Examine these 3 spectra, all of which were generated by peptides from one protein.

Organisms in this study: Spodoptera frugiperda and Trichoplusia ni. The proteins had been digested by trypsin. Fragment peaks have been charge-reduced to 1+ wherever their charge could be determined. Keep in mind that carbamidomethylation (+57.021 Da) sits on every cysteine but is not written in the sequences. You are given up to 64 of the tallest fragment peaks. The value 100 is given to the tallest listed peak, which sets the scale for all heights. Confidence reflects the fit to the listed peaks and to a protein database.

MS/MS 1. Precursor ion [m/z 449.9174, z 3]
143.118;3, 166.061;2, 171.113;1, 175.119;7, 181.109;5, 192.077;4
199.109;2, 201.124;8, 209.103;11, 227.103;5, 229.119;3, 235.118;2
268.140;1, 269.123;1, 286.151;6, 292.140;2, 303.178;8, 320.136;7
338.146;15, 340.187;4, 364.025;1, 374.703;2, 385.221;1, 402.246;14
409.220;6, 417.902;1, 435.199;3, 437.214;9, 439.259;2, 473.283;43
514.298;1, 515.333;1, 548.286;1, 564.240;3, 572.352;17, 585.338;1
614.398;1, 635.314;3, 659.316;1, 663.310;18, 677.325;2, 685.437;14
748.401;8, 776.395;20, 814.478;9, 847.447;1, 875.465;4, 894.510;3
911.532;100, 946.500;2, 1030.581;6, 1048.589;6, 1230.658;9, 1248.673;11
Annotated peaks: 175.119 -> y1 +R; 303.178 -> y2 +Q; 402.246 -> y3 +V; 473.283 -> y4 +A; 572.352 -> y5 +V; 685.437 -> y6 +L; 814.478 -> y7 +E; 911.532 -> y8 +P; 1048.589 -> y9 +H; 1248.673 -> y11 +EA; 229.119 -> b2 +VE; 437.214 -> b4 +AH; 663.310 -> b6 +PE; 776.395 -> b7 +L; 875.465 -> b8 +V; 946.500 -> b9 +A; 286.151 -> y2-NH3; 385.221 -> y3-NH3; 894.510 -> y8-NH3; 1030.581 -> y9-H2O; 1230.658 -> y11-H2O; 201.124 -> a2; 409.220 -> a4; 635.314 -> a6; 748.401 -> a7; 143.118 -> int(VA-CO); 171.113 -> int(VA); 181.109 -> int(AH-CO); 199.109 -> int(PE-CO); 209.103 -> int(AH); 227.103 -> int(PE); 235.118 -> int(HP); 320.136 -> int(EAH-H2O); 338.146 -> int(EAH); 340.187 -> int(PEL); 435.199 -> int(EAHP); 439.259 -> int(PELV)
Top candidate: VEAHPELVAVQR
Assignment confidence: very high, 99%

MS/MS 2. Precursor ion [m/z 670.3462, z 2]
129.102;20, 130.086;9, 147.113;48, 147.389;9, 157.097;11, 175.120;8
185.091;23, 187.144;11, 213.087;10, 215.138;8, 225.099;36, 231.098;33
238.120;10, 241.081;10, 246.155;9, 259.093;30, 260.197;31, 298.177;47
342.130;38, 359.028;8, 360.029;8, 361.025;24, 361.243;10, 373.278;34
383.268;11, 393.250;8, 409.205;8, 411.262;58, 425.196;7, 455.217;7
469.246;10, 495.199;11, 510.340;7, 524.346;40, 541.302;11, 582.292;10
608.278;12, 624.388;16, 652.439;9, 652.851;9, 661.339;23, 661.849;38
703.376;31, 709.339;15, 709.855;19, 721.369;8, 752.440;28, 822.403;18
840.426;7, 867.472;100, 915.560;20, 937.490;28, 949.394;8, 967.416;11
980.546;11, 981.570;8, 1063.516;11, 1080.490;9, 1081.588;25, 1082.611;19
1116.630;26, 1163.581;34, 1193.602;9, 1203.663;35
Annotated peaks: 147.113 -> y1 +K; 260.197 -> y2 +L; 373.278 -> y3 +I; 510.340 -> y4 +H; 624.388 -> y5 +N; 752.440 -> y6 +Q; 867.472 -> y7 +D; 980.546 -> y8 +L; 1081.588 -> y9 +T; 541.302 -> y9++; 259.093 -> b2 +EE; 967.416 -> b8; 1080.490 -> b9 +I; 1193.602 -> b10 +L; 129.102 -> y1-H2O; 130.086 -> y1-NH3; 241.081 -> b2-H2O; 342.130 -> b3-H2O; 455.217 -> b4-H2O; 949.394 -> b8-H2O; 231.098 -> a2; 661.339 -> precursor-H2O++; 495.199 -> int(DQNH)
Top candidate: EETLDQNHILK
Assignment confidence: very high, 99%

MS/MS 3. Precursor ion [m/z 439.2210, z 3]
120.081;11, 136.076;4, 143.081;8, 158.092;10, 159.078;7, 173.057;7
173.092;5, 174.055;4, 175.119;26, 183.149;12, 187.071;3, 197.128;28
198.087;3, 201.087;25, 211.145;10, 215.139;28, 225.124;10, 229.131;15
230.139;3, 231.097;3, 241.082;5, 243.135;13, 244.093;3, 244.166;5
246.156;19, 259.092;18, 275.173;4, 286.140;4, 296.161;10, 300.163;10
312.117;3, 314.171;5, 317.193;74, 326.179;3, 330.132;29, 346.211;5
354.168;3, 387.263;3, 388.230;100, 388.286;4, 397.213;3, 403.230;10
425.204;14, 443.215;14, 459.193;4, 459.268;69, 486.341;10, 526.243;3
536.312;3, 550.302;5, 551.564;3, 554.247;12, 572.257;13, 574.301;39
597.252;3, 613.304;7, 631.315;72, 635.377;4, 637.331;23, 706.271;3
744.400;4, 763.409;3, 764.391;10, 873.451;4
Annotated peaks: 175.119 -> y1 +R; 246.156 -> y2 +A; 317.193 -> y3 +A; 388.230 -> y4 +A; 459.268 -> y5 +A; 230.139 -> y5++; 574.301 -> y6 +D; 631.315 -> y7 +G; 744.400 -> y8 +L; 873.451 -> y9 +E; 243.135 -> b2 +EL; 314.171 -> b3 +A; 443.215 -> b4 +E; 572.257 -> b5 +E; 158.092 -> y1-NH3; 229.131 -> y2-NH3; 300.163 -> y3-NH3; 613.304 -> y7-H2O; 225.124 -> b2-H2O; 296.161 -> b3-H2O; 425.204 -> b4-H2O; 554.247 -> b5-H2O; 215.139 -> a2; 143.081 -> int(AA); 159.078 -> int(DA-CO); 173.057 -> int(GD); 173.092 -> int(AE-CO); 187.071 -> int(DA); 201.087 -> int(AE); 231.097 -> int(EE-CO); 241.082 -> int(EE-H2O); 244.093 -> int(GDA); 259.092 -> int(EE); 286.140 -> int(LGD); 312.117 -> int(AEE-H2O); 330.132 -> int(AEE)
Top candidate: ELAEELGDAAAAR
Assignment confidence: very high, 99%

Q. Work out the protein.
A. Pre-mRNA-processing factor 39 isoform X1 (LOC113504863, A0A7E5WSK8, Trichoplusia ni).

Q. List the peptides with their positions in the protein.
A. EETLDQNHILK (201-211), VEAHPELVAVQR (707-718), ELAEELGDAAAAR (892-904).

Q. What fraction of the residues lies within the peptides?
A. 36 of 1007 residues (4%).